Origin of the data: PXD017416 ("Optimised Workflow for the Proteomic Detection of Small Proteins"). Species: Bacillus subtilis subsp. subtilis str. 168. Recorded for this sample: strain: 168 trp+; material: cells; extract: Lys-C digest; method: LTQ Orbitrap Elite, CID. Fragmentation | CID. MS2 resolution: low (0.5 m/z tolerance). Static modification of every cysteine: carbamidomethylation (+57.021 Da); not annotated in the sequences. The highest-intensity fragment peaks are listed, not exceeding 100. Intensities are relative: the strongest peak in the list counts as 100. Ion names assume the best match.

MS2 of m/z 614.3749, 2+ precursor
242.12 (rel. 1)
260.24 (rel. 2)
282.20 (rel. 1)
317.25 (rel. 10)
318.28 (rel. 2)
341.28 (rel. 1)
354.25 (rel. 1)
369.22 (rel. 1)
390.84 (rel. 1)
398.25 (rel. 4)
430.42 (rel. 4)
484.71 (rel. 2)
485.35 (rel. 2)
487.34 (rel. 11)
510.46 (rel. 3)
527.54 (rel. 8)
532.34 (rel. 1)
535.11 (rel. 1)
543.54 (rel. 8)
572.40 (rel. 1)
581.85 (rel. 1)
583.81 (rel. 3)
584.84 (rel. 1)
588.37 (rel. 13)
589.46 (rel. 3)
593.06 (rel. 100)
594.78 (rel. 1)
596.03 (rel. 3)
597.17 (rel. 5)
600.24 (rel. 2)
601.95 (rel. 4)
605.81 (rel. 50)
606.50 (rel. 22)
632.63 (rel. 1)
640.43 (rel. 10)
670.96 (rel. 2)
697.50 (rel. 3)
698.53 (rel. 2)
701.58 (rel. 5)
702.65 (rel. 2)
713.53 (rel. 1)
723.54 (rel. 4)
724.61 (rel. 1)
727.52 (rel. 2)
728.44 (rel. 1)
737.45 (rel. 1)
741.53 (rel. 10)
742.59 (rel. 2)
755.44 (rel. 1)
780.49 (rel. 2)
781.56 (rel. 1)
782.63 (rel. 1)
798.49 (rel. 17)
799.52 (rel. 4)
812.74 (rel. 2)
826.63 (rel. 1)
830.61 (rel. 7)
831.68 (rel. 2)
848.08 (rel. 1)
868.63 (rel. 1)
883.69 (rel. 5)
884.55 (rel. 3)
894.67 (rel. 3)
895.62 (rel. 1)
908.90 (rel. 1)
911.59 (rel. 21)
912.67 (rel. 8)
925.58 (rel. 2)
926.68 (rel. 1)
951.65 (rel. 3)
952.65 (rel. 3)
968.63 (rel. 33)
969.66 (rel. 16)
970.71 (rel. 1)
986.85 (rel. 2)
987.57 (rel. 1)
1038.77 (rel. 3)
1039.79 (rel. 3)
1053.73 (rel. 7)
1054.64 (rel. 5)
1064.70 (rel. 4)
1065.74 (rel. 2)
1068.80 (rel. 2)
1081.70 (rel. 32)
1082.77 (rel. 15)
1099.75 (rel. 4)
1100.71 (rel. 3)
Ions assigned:
m/z 260.24: y2 +LK
m/z 317.25: y3 +G
m/z 430.42: y4 +L
m/z 487.34: y5 +G
m/z 588.37: y6 +T
m/z 701.58: y7 +I
m/z 830.61: y8 +E
m/z 543.54: y10++ +VR
m/z 398.25: b3 +(carb)-VVR
m/z 640.43: b5 +EI
m/z 741.53: b6 +T
m/z 798.49: b7 +G
m/z 911.59: b8 +L
m/z 968.63: b9 +G
m/z 1081.70: b10 +L
m/z 1068.80: y10-NH3
m/z 510.46: b4-NH3
m/z 723.54: b6-H2O
m/z 951.65: b9-NH3
m/z 1064.70: b10-NH3
m/z 1053.73: a10
m/z 605.81: prec-H2O++
m/z 589.46: y6 iso1
m/z 702.65: y7 iso1
m/z 724.61: b6-H2O iso1
m/z 742.59: b6 iso1
m/z 799.52: b7 iso1
m/z 831.68: y8 iso1
m/z 912.67: b8 iso1
m/z 1065.74: b10-NH3 iso1
m/z 1082.77: b10 iso1
Call: (carb)-VVREITGLGLK (very likely, 90%)
Mods: carbamylation on the N-terminus
Formula: C54H98N16O16
Monoisotopic mass: 1226.7347 Da
Error: +0.5 ppm
Explained intensity: 55%
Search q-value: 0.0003
Protein: Large ribosomal subunit protein bL12 (rplL, P02394)
Protein positions: 74-84
Neutral mass: 1226.735 Da
Order not fixed by the main ion series: V2-R3